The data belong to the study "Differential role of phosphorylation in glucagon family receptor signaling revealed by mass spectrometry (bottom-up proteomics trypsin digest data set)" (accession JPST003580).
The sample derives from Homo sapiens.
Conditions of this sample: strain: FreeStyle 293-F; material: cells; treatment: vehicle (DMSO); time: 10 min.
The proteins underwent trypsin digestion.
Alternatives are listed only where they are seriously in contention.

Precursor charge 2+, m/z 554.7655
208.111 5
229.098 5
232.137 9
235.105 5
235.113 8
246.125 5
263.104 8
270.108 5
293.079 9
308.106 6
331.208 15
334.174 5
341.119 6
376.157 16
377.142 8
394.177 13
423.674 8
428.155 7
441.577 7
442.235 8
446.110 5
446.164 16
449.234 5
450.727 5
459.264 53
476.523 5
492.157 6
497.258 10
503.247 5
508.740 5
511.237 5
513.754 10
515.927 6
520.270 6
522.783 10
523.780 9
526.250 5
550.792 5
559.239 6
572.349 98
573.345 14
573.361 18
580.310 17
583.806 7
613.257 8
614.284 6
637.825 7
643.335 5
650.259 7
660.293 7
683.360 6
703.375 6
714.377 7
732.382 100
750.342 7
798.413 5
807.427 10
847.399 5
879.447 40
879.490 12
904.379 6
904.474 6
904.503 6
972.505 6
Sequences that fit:
#1 [Carbamidomethyl]-GDFC[Carbamidomethyl]IQVGR, fairly high
#2 GD[Carbamidomethyl]FC[Carbamidomethyl]IQVGR, very low
These differ only in where the modification sits.
Mass error: +3.0 ppm
Matched intensity: 48%
Bonds covered: 6 of 8
Measured neutral mass: 1107.516 Da
What each peak is (top candidate): 232.137 (y2) | 235.105 (internal-DF-CO) | 263.104 (internal-DF) | 308.106 (internal-FC[Carbamidomethyl]) | 331.208 (y3) | 377.142 (b3) | 442.235 (y4-NH3) | 459.264 (y4) | 572.349 (y5) | 650.259 (b5) | 732.382 (y6) | 879.447 (y7)